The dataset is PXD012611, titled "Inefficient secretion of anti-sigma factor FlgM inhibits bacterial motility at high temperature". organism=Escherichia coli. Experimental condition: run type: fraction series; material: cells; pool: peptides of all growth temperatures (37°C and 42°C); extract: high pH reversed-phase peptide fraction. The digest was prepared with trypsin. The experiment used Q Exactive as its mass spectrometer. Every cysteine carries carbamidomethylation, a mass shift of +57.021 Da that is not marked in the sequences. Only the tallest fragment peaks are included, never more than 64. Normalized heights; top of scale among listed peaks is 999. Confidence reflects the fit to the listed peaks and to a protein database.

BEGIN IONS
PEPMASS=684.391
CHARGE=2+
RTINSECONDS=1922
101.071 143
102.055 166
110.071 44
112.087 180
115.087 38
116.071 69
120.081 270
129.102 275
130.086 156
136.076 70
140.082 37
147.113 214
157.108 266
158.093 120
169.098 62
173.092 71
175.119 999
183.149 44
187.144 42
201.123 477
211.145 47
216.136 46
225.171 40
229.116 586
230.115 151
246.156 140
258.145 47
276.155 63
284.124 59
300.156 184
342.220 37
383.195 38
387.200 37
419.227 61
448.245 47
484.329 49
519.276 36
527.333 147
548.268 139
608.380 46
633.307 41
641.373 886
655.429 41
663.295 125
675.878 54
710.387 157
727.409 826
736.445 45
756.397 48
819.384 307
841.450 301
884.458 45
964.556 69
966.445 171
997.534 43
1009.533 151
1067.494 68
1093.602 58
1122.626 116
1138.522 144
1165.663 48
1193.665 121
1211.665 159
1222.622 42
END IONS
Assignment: RLTLQDNPAIAR
Assignment confidence: 0.99
Other candidates: none
Modified residues: none | Molecular formula: C58H102N20O18 | Monoisotopic mass: 1366.7681 Da | Residues whose order the peaks leave open: L2-T3, P8-A9
Peak labels: 101.07 is imm Q, 112.09 is imm R-17, 157.11 is y1-18, 158.09 is y1-17, 169.10 is int. PA, 175.12 is y1, 246.16 is y2, 484.33 is b4, 527.33 is y5, 641.37 is y6, 675.88 is precursor-17^2+, 710.39 is b6-17, 727.41 is b6, 756.40 is y7, 841.45 is b7, 884.46 is y8, 997.53 is y9, 1009.53 is b9, 1122.63 is b10, 1165.66 is a11, 1193.67 is b11, 1211.67 is y11